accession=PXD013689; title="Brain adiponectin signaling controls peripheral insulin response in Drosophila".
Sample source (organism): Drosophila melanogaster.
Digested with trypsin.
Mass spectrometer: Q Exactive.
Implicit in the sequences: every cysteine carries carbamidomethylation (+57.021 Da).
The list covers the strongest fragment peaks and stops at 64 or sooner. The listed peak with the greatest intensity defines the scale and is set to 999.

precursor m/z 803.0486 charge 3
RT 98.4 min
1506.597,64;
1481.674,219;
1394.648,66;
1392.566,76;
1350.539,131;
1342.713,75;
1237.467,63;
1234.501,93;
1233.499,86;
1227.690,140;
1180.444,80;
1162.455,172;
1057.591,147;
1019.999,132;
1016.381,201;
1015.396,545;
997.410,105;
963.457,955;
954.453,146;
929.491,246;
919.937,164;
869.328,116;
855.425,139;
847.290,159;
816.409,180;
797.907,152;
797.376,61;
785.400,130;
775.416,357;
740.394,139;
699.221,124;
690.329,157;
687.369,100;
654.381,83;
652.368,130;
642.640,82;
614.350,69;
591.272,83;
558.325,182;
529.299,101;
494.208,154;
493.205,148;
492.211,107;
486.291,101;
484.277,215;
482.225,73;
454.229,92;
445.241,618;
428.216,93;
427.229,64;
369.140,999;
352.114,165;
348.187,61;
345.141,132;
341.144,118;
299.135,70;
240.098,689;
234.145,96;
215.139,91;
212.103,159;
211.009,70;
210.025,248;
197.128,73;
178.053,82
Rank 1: [-17.0265]-QQEISEDDHDGIKIEELPNSK (prob. 0.99)
PTMs: cyclisation to pyroglutamate on the N-terminus | Calculated monoisotopic mass: 2406.1187 Da | Error: +2.2 ppm | Cleavages seen: 18 of 20 | From protein: Protein smoothened (smo, P91682)
Labelled peaks: b3 (369.140) | y17²⁺ (963.457) | b2 (240.098) | y4 (445.241) | y8 (929.491) | y5 (558.325) | y7 (816.409) | b3-NH3 (352.114) | y16²⁺ (919.937) | a2 (212.103) | y14²⁺ (797.907) | y9 (1057.591) | y17-H2O²⁺ (954.453) | y11 (1227.690) | y15²⁺ (855.425) | y13²⁺ (740.394) | y18²⁺ (1019.999) | b12 (1350.539) | a3 (341.144) | y9²⁺ (529.299) | y6 (687.369) | y2 (234.145) | y4-NH3 (428.216) | a4 (454.229) | b10 (1180.444) | y12 (1342.713) | b4 (482.225) | internal PNS (299.135) | y11²⁺ (614.350) | y4-H2O (427.229) | b11 (1237.467) | y3 (348.187) | p-NH3³⁺ (797.376)